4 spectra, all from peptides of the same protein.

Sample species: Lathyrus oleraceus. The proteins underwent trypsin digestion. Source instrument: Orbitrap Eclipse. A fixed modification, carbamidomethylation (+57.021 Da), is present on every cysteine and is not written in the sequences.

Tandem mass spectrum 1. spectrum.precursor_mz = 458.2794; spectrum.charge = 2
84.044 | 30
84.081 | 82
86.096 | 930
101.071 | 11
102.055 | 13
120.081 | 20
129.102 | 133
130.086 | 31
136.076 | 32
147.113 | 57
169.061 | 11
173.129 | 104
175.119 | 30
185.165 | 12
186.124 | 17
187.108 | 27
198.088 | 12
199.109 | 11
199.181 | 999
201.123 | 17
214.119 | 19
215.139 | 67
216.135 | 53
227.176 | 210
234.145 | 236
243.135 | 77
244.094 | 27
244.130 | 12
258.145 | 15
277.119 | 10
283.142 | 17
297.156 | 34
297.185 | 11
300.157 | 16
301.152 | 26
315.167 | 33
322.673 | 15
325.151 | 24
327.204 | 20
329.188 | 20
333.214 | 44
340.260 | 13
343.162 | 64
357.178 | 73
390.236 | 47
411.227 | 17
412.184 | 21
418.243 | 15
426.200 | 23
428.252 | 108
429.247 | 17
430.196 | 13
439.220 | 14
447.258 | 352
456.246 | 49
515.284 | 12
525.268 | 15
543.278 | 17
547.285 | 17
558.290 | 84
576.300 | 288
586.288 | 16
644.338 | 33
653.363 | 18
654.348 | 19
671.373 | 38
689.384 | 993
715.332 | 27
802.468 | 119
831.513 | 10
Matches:
  LILEGGVSK - secure
Explained peaks:
* 84.044 = Imm-E-H2O
* 84.081 = Imm-K-NH3
* 86.096 = Imm-L/I
* 102.055 = Imm-E
* 129.102 = y1-H2O
* 130.086 = y1-NH3
* 147.113 = y1
* 187.108 = y4-NH3++
* 199.181 = a2
* 214.119 = internal GGV
* 215.139 = internal LE-CO
* 216.135 = y2-H2O
* 227.176 = b2
* 234.145 = y2
* 243.135 = internal LE
* 244.094 = internal EGG
* 244.130 = internal GVS
* 300.157 = internal LEG
* 301.152 = internal GGVS
* 333.214 = y3
* 340.260 = b3
* 343.162 = internal EGGV
* 357.178 = internal LEGG
* 390.236 = y4
* 429.247 = y5-H2O
* 447.258 = y5
* 558.290 = y6-H2O
* 576.300 = y6
* 671.373 = y7-H2O
* 689.384 = y7
* 802.468 = y8

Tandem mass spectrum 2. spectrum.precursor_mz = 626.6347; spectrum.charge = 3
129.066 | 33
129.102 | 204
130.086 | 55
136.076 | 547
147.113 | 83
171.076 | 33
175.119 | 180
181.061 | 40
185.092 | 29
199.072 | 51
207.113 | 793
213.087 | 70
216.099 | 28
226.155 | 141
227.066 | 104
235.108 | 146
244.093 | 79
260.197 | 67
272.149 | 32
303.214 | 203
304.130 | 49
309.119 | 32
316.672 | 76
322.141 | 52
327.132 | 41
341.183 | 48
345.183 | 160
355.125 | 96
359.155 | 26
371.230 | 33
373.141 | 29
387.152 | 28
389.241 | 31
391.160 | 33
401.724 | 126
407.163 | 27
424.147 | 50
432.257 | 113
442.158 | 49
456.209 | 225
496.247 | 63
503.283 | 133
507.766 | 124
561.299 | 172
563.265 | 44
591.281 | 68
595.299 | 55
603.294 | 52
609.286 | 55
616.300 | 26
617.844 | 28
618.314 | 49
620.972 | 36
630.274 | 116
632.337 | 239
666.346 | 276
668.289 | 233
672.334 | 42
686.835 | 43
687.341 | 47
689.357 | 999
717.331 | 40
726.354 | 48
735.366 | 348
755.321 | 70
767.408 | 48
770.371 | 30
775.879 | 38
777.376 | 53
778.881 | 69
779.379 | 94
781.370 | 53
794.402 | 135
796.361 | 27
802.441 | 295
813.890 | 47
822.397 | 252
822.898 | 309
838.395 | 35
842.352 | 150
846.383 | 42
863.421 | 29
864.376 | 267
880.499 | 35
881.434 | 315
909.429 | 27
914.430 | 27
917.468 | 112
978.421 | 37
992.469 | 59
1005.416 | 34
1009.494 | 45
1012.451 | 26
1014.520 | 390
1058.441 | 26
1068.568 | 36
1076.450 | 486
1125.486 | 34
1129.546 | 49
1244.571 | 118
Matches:
  AYSSPKDDPDLGAEEKR - secure
Explained peaks:
* 129.066 = internal GA
* 136.076 = Imm-Y
* 175.119 = y1
* 185.092 = internal SP
* 207.113 = a2
* 213.087 = internal DP
* 226.155 = internal PK
* 235.108 = b2
* 272.149 = y4-H2O++
* 303.214 = y2
* 304.130 = b3-H2O
* 316.672 = y5++
* 322.141 = b3
* 341.183 = internal PKD
* 345.183 = y6++
* 359.155 = internal KDD
* 387.152 = internal GAEE
* 391.160 = b4-H2O
* 401.724 = y7++
* 432.257 = y3
* 456.209 = internal PKDD
* 507.766 = y9++
* 561.299 = y4
* 632.337 = y5
* 668.289 = internal PKDDPD
* 672.334 = y6-NH3
* 686.835 = y12++
* 687.341 = y12++ M+1
* 689.357 = y6
* 726.354 = y13-H2O++
* 735.366 = y13++
* 770.371 = y14-NH3++
* 778.881 = y14++
* 779.379 = y14++ M+1
* 802.441 = y7
* 813.890 = y15-NH3++
* 822.397 = y15++
* 822.898 = y15++ M+1
* 864.376 = b8
* 917.468 = y8
* 1014.520 = y9
* 1058.441 = b10-H2O
* 1076.450 = b10
* 1129.546 = y10
* 1244.571 = y11

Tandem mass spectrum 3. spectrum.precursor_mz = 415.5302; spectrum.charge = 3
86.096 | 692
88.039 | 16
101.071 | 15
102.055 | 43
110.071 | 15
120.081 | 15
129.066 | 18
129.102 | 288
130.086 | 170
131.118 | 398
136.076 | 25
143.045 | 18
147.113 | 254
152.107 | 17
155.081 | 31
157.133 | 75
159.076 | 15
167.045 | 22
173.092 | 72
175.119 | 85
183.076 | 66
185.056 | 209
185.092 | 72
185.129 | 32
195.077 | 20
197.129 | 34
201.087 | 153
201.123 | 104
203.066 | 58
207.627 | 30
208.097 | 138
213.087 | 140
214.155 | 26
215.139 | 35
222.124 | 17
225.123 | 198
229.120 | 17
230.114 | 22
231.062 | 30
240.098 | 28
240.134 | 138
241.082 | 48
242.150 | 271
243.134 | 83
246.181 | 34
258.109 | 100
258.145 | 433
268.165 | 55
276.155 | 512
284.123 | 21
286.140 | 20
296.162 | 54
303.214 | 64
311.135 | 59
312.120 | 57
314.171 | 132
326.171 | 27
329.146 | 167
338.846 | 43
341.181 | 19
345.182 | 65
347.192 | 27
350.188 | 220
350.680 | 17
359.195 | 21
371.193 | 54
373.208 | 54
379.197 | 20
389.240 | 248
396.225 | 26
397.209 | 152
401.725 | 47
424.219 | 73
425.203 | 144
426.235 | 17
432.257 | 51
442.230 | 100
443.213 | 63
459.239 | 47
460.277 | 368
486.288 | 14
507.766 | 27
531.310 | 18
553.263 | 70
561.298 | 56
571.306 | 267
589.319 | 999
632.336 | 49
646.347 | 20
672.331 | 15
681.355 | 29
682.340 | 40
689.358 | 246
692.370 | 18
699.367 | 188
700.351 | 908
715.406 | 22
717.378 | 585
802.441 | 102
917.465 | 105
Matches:
  DDPDLGAEEKR - secure
Explained peaks:
* 86.096 = Imm-L/I
* 88.039 = a1
* 102.055 = Imm-E
* 175.119 = y1
* 203.066 = a2
* 207.627 = y3-H2O++
* 231.062 = b2
* 303.214 = y2
* 338.846 = y9+++
* 345.182 = y6++
* 401.725 = y7++
* 432.257 = y3
* 459.239 = y8++
* 507.766 = y9++
* 561.298 = y4
* 632.336 = y5
* 672.331 = y6-NH3
* 689.358 = y6
* 802.441 = y7
* 917.465 = y8
Likely co-fragmented peptide: LQEIAEK, 2+, precursor 415.73. Ions: y1 147.113, b2 242.150, y2 276.155, y3 347.192, b3 371.193, y4 460.277, y5 589.319, y6 717.378

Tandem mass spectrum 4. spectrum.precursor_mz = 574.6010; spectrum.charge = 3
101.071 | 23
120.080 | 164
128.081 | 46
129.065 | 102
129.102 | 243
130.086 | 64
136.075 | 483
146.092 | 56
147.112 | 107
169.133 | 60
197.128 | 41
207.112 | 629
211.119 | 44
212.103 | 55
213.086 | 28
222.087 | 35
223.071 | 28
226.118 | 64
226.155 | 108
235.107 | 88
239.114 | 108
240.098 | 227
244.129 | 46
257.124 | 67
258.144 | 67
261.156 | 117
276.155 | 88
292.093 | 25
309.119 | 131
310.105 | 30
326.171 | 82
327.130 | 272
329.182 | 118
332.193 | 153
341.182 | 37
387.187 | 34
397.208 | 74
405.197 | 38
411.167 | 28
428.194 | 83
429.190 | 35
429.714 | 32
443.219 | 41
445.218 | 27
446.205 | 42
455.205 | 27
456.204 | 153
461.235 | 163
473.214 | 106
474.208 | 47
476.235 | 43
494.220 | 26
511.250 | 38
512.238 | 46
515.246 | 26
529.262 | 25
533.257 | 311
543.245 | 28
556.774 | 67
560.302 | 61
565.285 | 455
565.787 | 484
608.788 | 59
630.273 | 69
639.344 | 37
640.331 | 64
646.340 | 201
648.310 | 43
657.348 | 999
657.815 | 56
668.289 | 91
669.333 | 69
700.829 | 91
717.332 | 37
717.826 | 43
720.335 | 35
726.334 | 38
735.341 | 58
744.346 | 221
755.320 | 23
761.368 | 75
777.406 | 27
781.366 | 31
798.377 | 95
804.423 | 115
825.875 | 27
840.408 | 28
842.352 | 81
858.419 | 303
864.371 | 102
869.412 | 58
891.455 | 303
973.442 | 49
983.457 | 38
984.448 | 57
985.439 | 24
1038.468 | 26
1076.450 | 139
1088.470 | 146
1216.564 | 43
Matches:
  AYSSPKDDPDLGAEEK - secure
Explained peaks:
* 129.102 = y1-H2O
* 130.086 = y1-NH3
* 136.075 = Imm-Y
* 147.112 = y1
* 207.112 = a2
* 235.107 = b2
* 258.144 = y2-H2O
* 276.155 = y2
* 326.171 = internal PDL
* 341.182 = internal PKD
* 387.187 = y3-H2O
* 405.197 = y3
* 429.714 = y8++
* 476.235 = y4
* 515.246 = y5-H2O
* 533.257 = y5
* 608.788 = y11++
* 646.340 = y6
* 648.310 = y12-H2O++
* 668.289 = internal PKDDPD
* 700.829 = y13++
* 735.341 = y14-H2O++
* 744.346 = y14++
* 761.368 = y7
* 825.875 = y15++
* 840.408 = y8-H2O
* 858.419 = y8
* 864.371 = b8
* 973.442 = y9
* 1076.450 = b10
* 1088.470 = y10
* 1216.564 = y11
Likely co-fragmented peptide: QQSFPVEANK, 2+, precursor 574.29. Ions: b2 257.124, y2 261.156, y3 332.193, y4 461.235, y5 560.302, y7 804.423, y8 891.455

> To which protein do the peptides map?
Ascorbate transporter (KIW84_033599, A0A9D4XX09, Pisum sativum).

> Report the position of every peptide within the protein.
AYSSPKDDPDLGAEEK (319-334), AYSSPKDDPDLGAEEKR (319-335), DDPDLGAEEKR (325-335), LILEGGVSK (336-344).

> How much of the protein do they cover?
Coverage by residue: 26 of 557 (5%).